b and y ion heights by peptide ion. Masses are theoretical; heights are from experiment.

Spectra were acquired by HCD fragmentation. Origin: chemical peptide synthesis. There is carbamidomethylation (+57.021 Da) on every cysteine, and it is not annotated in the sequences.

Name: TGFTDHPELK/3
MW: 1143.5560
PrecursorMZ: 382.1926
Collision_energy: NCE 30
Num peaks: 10
147.113 999 y1
159.076 294 b2
260.197 720 y2
420.217 228 y7²⁺
486.292 720 y4
493.751 335 y8²⁺
522.261 365 y9²⁺
623.351 447 y5
738.378 221 y6
839.426 575 y7

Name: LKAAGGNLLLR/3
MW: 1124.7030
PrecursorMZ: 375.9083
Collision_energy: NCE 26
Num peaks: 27
144.605 5 y2²⁺
175.119 140 y1
201.147 34 y3²⁺
242.186 40 b2
249.655 4 b6²⁺
257.689 34 y4²⁺
288.203 999 y2
306.677 42 b7²⁺
313.223 12 b3
314.711 3 y5²⁺
363.219 16 b8²⁺
384.261 30 b4
401.287 841 y3
407.251 2 y8²⁺
441.282 13 b5
442.769 2 y9²⁺
498.303 107 b6
506.817 50 y10²⁺
514.371 170 y4
612.346 352 b7
628.414 13 y5
685.436 6 y6
725.430 115 b8
742.457 28 y7
813.494 8 y8
838.515 5 b9
884.531 5 y9

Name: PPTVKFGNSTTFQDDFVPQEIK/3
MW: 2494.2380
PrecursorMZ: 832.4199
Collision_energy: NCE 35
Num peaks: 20
147.113 131 y1
195.113 49 b2
260.197 72 y2
296.160 46 b3
389.239 68 y3
395.229 64 b4
517.298 24 y4
523.324 81 b5
614.351 999 y5
713.419 74 y6
818.386 93 b15²⁺
841.457 56 b8
860.488 66 y7
928.489 28 b9
975.515 48 y8
1029.536 33 b10
1090.542 111 y9
1130.584 49 b11
1218.600 56 y10
1277.652 28 b12

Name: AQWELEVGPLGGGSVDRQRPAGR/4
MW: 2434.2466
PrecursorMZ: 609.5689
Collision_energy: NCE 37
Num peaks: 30
175.119 124 y1
200.103 702 b2
280.835 42 y7³⁺
303.178 15 y3
342.699 52 y6²⁺
386.182 114 b3
400.230 125 y4
420.749 302 y7²⁺
438.232 48 y13³⁺
475.927 28 y14³⁺
478.263 20 y8²⁺
508.278 423 y15³⁺
515.225 63 b4
527.285 999 y16³⁺
560.308 405 y17³⁺
599.824 19 y11²⁺
603.322 281 y18³⁺
628.334 78 y12²⁺
641.017 345 y19³⁺
656.845 300 y13²⁺
684.031 150 y20³⁺
713.387 164 y14²⁺
746.058 137 y21³⁺
754.386 36 b22³⁺
761.914 401 y15²⁺
790.424 564 y16²⁺
839.958 255 y17²⁺
904.480 136 y18²⁺
961.022 117 y19²⁺
1025.543 51 y20²⁺

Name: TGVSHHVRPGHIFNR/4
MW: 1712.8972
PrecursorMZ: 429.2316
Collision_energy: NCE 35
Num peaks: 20
159.076 229 b2
175.119 266 y1
258.145 64 b3
289.162 105 y2
389.204 107 b11³⁺
411.564 165 y10³⁺
436.230 364 y3
457.250 671 y11³⁺
486.260 375 y12³⁺
486.262 375 b9²⁺
498.778 59 y8²⁺
519.283 263 y13³⁺
538.290 434 y14³⁺
548.312 378 y9²⁺
549.314 205 y4
583.302 104 b11²⁺
616.842 999 y10²⁺
685.371 182 y11²⁺
728.887 196 y12²⁺
840.448 89 y7

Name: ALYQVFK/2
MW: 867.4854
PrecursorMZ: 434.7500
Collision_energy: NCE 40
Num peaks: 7
147.113 875 y1
185.128 372 b2
261.158 877 y4²⁺
294.181 999 y2
393.250 501 y3
521.308 196 y4
684.372 349 y5

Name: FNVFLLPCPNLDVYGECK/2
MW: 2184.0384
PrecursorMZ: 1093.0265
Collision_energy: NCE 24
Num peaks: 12
262.119 65 b2
361.187 113 b3
508.255 42 b4
621.340 214 b5
726.318 114 y12²⁺
734.424 179 b6
962.471 37 y16²⁺
1194.546 78 y10
1354.577 52 y11
1451.629 999 y12
1529.782 42 b13
1564.713 106 y13

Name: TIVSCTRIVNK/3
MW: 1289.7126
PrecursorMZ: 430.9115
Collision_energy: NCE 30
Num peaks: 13
131.081 8 y2²⁺
147.113 217 y1
215.139 271 b2
261.156 200 y2
360.224 15 y3
445.747 132 y7²⁺
489.263 474 y8²⁺
538.798 999 y9²⁺
595.340 66 y10²⁺
629.409 19 y5
730.457 59 y6
890.488 157 y7
977.520 216 y8

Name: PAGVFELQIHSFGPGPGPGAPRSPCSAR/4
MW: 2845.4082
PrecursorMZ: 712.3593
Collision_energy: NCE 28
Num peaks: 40
169.097 528 b2
175.119 204 y1
226.119 599 b3
325.187 364 b4
437.219 48 y13³⁺
465.732 45 y8²⁺
472.255 85 b5
488.577 43 y15³⁺
501.251 42 y9²⁺
546.795 108 b10²⁺
578.288 101 y11²⁺
590.311 112 b11²⁺
601.298 102 b6
631.304 305 y19³⁺
655.325 214 y13²⁺
668.999 83 y20³⁺
683.836 96 y14²⁺
711.685 147 y21³⁺
714.382 72 b7
732.362 522 y15²⁺
749.380 318 y22³⁺
760.873 750 y16²⁺
769.394 126 b15²⁺
792.394 259 y23³⁺
833.405 54 y7
834.407 557 y17²⁺
841.417 937 y24³⁺
846.431 83 b17²⁺
874.440 111 y25³⁺
877.923 917 y18²⁺
893.447 813 y26³⁺
917.126 487 y27³⁺
930.457 45 y8
946.453 999 y19²⁺
1002.995 367 y20²⁺
1058.516 40 y10
1067.024 263 y21²⁺
1123.566 102 y22²⁺
1212.590 40 y12
1261.621 49 y24²⁺